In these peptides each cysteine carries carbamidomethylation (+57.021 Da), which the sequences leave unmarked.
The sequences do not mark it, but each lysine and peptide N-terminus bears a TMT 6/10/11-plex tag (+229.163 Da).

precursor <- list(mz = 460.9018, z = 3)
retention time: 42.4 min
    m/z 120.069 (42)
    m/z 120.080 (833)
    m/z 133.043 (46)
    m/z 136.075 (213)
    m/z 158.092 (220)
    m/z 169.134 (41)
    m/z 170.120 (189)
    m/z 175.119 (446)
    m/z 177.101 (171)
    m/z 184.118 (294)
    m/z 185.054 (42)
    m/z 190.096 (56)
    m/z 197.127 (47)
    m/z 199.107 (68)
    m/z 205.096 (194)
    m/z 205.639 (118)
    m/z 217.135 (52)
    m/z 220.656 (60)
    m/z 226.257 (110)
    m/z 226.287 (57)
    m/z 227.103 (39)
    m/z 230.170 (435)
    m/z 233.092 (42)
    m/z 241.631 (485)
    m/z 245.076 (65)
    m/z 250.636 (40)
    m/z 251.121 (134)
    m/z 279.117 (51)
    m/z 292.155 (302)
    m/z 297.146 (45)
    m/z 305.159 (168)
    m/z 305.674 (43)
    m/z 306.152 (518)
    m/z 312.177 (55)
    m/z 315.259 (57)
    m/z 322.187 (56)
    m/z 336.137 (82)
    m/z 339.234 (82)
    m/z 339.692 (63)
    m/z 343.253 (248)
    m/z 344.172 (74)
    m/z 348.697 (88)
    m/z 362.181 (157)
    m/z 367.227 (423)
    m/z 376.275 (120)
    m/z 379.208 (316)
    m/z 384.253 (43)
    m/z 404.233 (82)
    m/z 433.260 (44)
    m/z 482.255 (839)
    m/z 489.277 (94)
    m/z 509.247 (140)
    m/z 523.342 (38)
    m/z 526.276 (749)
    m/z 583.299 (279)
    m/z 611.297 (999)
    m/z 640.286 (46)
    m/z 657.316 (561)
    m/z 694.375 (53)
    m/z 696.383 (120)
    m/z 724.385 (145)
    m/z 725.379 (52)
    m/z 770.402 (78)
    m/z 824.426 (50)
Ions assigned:
m/z 175.119: y1
m/z 322.187: y2
m/z 379.208: y3
m/z 526.276: y4
m/z 657.316: y5
m/z 770.402: y6
m/z 367.227: b1
m/z 184.118: b1++
m/z 482.255: b2
m/z 241.631: b2++
m/z 611.297: b3
m/z 306.152: b3++
m/z 724.385: b4
m/z 158.092: y1-NH3
m/z 305.159: y2-NH3
m/z 362.181: y3-NH3
m/z 509.247: y4-NH3
m/z 640.286: y5-NH3
m/z 297.146: b3-H2O++
m/z 339.234: a1
m/z 583.299: a3
m/z 696.383: a4
m/z 177.101: int(FG-CO)
m/z 205.096: int(FG)
m/z 245.076: int(DE)
m/z 251.121: int(MF-CO)
m/z 279.117: int(MF)
m/z 336.137: int(MFG)
m/z 120.080: Imm-F
m/z 230.170: tag ion
Rank 1: HDEIMFGFR [very high]
Bond coverage: 8 of 8; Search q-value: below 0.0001; Protein match: Exostosin-like 3 (EXTL3, O43909); Order not fixed by the main ion series: none

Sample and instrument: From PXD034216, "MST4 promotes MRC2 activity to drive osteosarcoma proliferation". Source organism: Homo sapiens. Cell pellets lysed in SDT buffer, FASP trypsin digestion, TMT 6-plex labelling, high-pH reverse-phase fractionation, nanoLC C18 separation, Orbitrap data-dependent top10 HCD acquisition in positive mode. Conditions of this sample: strain: SaOS-2; material: osteosarcoma cells; tmt mix: MST4 overexpression and empty vector control, three replicates each. The digest was prepared with trypsin. The instrument was Orbitrap Fusion, and the fragmentation method was HCD.